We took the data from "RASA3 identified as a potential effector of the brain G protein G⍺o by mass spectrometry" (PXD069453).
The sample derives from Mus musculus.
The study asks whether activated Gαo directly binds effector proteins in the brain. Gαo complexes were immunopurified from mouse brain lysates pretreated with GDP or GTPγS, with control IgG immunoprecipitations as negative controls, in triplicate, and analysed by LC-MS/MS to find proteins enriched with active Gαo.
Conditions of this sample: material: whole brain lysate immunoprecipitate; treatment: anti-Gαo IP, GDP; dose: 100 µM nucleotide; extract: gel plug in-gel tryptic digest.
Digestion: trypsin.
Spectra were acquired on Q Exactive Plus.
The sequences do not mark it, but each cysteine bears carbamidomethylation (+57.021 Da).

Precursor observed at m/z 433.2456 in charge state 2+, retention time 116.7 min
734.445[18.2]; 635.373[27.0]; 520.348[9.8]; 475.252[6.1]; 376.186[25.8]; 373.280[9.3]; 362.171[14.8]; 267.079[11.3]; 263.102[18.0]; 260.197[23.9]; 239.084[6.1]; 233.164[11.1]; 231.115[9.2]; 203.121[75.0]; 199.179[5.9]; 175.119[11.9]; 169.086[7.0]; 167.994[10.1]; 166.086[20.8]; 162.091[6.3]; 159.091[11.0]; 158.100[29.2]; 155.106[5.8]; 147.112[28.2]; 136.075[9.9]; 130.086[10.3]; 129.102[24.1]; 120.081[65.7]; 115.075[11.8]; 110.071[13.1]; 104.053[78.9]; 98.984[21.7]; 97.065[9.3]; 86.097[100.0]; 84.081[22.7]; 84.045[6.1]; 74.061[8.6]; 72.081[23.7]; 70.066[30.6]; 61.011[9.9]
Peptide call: MVN[Deamidated]FLLK, 99%
Mods: deamidation on N3
Share of listed intensity explained: 70%
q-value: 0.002
From protein: Ankyrin-2 (Ank2, Q8C8R3)
Protein positions: 743-749
Observed mass: 864.477 Da
Annotation: {"72.081": "immonium V", "84.081": "immonium K-NH3", "86.097": "immonium L/I", "104.053": "immonium M", "120.081": "immonium F", "129.102": "y1-H2O", "130.086": "y1-NH3", "147.112": "y1", "203.121": "a2", "231.115": "b2", "260.197": "y2", "263.102": "int(N[Deamidated]F)", "362.171": "int(VN[Deamidated]F)", "373.280": "y3", "376.186": "int(N[Deamidated]FL)", "475.252": "int(VN[Deamidated]FL)", "520.348": "y4", "635.373": "y5", "734.445": "y6"}